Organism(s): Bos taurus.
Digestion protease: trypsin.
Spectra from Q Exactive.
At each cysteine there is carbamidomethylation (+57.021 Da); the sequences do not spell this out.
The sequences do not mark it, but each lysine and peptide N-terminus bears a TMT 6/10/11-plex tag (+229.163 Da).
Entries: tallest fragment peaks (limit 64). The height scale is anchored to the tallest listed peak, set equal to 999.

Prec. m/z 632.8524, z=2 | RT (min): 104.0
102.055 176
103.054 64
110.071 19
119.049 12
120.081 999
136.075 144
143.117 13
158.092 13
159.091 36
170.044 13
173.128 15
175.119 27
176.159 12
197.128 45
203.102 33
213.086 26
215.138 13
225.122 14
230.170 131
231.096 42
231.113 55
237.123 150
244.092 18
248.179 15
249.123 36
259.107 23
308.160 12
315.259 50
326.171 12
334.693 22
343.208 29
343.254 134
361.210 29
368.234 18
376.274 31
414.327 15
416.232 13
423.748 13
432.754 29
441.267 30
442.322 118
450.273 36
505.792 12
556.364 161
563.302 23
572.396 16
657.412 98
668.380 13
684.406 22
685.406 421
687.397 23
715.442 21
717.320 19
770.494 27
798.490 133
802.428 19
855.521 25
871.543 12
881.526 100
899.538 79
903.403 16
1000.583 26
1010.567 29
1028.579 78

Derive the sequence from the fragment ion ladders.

The precursor is at m/z 632.8524, its charge is 2+, and its neutral mass is 1263.690 Da.

The b series goes from the N-terminus, and its starting value is a proton (1.007):
b1 343.254: +342.247 = L/I with the terminal +229.16
b2 442.322: +99.068 = V
b3 556.364: +114.042 = N
b4 685.406: +129.042 = E
b5 798.490: +113.084 = L/I
b6 899.538: +101.048 = T
b7 1028.579: +129.041 = E
From the last b ion up to MH+ less water: 218.11 = perhaps A + F (order unknown)

Reading, N- to C-terminus: LVNELTE(218.11 Da) (unresolved stretches are given as masses). L = Leu or Ile.

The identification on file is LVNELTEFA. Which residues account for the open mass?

218.11: FA, 218.106 by calculation
Total: 1263.691 Da calculated, 1263.690 Da from the precursor.

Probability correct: 99%
Ion assignments:
120.081 → imm. F
685.406 → b4+
102.055 → imm. E
556.364 → b3+
237.123 → y2+
343.254 → b1+
798.490 → b5+
230.170 → intact tag
442.322 → b2+
881.526 → b6-H2O+
657.412 → a4+
899.538 → b6+
1028.579 → b7+
315.259 → a1+
197.128 → int LT-H2O
231.096 → int TE
203.102 → int TE-CO
1010.567 → b7-H2O+
770.494 → a5+
213.086 → int TE-H2O
1000.583 → a7+
244.092 → int NE
414.327 → a2+
215.138 → int LT
668.380 → b4-NH3+
871.543 → a6+